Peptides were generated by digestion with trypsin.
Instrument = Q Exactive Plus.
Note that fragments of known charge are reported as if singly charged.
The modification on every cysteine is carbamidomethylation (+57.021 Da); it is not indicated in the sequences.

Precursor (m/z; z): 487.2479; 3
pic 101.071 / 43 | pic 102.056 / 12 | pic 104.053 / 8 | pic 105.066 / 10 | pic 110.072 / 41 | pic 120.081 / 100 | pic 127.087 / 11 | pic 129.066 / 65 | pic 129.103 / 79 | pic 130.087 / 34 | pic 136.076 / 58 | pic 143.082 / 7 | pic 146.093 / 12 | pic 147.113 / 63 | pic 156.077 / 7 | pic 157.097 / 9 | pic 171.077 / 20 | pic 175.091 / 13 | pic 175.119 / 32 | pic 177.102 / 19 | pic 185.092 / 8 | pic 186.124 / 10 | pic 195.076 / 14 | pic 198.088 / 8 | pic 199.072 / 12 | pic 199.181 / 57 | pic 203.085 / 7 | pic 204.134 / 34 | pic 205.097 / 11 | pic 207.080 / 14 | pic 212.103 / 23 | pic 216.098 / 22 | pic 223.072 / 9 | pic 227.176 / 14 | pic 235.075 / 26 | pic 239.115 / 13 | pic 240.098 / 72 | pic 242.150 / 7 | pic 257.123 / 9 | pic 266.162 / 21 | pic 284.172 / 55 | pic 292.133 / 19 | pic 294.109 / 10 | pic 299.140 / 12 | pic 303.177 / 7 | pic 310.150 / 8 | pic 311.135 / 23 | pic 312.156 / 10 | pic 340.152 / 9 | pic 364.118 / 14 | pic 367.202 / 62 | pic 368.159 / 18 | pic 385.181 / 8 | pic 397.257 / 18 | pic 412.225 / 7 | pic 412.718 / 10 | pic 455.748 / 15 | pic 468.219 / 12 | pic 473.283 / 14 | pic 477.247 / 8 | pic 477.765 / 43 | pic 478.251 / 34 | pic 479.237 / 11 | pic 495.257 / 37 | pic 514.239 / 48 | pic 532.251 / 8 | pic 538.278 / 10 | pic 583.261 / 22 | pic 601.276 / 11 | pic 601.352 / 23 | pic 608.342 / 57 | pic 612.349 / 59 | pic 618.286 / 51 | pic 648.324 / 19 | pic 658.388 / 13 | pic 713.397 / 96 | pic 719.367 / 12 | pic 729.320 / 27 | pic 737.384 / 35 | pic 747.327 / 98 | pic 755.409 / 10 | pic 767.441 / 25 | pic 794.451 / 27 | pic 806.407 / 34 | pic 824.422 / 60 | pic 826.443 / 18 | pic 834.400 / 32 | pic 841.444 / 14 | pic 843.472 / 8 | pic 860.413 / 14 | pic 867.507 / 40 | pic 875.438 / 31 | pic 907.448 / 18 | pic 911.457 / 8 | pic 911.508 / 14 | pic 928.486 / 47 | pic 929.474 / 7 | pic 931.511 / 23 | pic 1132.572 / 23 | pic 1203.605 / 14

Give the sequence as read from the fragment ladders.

The precursor at m/z 487.2479, charge 3+, has a neutral mass of 1458.722 Da.

y ions read from the C-terminal end; the starting point is water plus a proton (19.018):
y1 147.113: +128.095 = K
y2 284.172: +137.059 = H
y3 397.257: +113.085 = L/I
y5 612.349: +215.092 = a gap consistent with N + T, or Q + S
y6 713.397: +101.048 = T
y7 841.444: +128.047 = Q
y8 928.486: +87.042 = S
y10 1132.572: +204.086 = a gap consistent with F + G
y11 1203.605: +71.033 = A
Mass difference, last y ion to MH+: 256.12 = possibly Q + Q

From a start of one proton (1.007), the b ions read from the N-terminal end:
b2 257.123: +256.116 = possibly Q + Q
b 385.181: +128.058 = a gap consistent with Q, or A + G
b 532.251: +147.070 = F
b 747.327: +215.076 = a gap consistent with N + T, or Q + S

Between the cleavages of b 385.181 and y 1132.572, by the precursor mass: 57.02 = G

That gives <256.116>AGFSQT<215.092>LHK; these steps do not settle the rest. Each L may be isoleucine.

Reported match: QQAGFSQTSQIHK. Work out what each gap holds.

256.116 = QQ (calculated 256.117)
215.092 = SQ (calculated 215.091)
Whole peptide: calculated 1458.722 Da, measured 1458.722.

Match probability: 0.99
Fragment annotation: 120.081 (immonium F) | 747.327 (b7) | 713.397 (y6) | 129.103 (y1-H2O) | 240.098 (b2-NH3) | 129.066 (internal-AG) | 147.113 (y1) | 824.422 (y7-NH3) | 612.349 (y5) | 284.172 (y2) | 514.239 (b5-H2O) | 928.486 (y8) | 101.071 (a1) | 110.072 (immonium H) | 130.087 (y1-NH3) | 729.320 (b7-H2O) | 1132.572 (y10) | 311.135 (b3-NH3) | 216.098 (internal-SQ) | 266.162 (y2-H2O) | 177.102 (internal-GF-CO) | 397.257 (y3) | 368.159 (b4-NH3) | 455.748 (y8-H2O++) | 841.444 (y7) | 1203.605 (y11) | 239.115 (b2-H2O) | 205.097 (internal-GF) | 601.276 (b6-H2O) | 412.718 (y7-NH3++) | 538.278 (y9++) | 257.123 (b2) | 198.088 (internal-SQ-H2O) | 385.181 (b4) | 532.251 (b5) | 911.457 (y8-NH3) | 310.150 (b3-H2O) | 242.150 (internal-QI) | 412.225 (y7-H2O++)